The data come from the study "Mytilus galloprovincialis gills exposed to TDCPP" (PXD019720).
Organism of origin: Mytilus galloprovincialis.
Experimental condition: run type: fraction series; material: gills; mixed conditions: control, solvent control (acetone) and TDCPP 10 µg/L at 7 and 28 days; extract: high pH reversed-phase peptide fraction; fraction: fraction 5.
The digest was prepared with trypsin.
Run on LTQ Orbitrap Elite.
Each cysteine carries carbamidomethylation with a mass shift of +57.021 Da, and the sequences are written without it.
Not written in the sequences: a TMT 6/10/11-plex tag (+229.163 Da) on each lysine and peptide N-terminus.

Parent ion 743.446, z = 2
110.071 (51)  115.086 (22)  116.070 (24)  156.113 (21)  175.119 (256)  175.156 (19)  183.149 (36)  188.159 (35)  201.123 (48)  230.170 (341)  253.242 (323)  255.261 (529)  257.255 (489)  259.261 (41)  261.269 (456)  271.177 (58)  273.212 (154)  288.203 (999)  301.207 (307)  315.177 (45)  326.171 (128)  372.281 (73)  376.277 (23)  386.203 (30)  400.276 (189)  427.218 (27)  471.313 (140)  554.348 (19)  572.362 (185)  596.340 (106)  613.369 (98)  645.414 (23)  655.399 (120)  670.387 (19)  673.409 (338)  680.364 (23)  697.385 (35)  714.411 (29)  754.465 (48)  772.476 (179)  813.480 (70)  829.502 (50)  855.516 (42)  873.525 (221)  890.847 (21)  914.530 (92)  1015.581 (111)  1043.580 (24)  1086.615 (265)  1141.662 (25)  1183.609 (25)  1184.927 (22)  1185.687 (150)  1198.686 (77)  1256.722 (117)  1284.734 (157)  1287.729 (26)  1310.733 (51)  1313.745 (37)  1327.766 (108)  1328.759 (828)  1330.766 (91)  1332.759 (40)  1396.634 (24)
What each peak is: y1 at 175.119; y2 at 288.203; y5 at 613.369; y6 at 714.411; y7 at 813.480; y8 at 914.530; y9 at 1015.581; y10 at 1086.615; y11 at 1185.687; b1 at 301.207; b2 at 400.276; b3 at 471.313; b4 at 572.362; b5 at 673.409; b6 at 772.476; b7 at 873.525; b10 at 1198.686; y2-NH3 at 271.177; y3-NH3 at 386.203; y5-NH3 at 596.340; y6-NH3 at 697.385; b4-H2O at 554.348; b5-H2O at 655.399; b6-H2O at 754.465; b7-H2O at 855.516; a1 at 273.212; a2 at 372.281; a5 at 645.414; int TV at 201.123; int PLD at 326.171; int TPLD at 427.218; whole tag at 230.170
Rank 1: AVATTVTPLDLR (near certain, 99%)
Modifications: only the fixed ones
Molecular formula: C63[13C]4H117N16[15N]O20
Matched intensity: 57%
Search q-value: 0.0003
Neutral mass: 1484.877 Da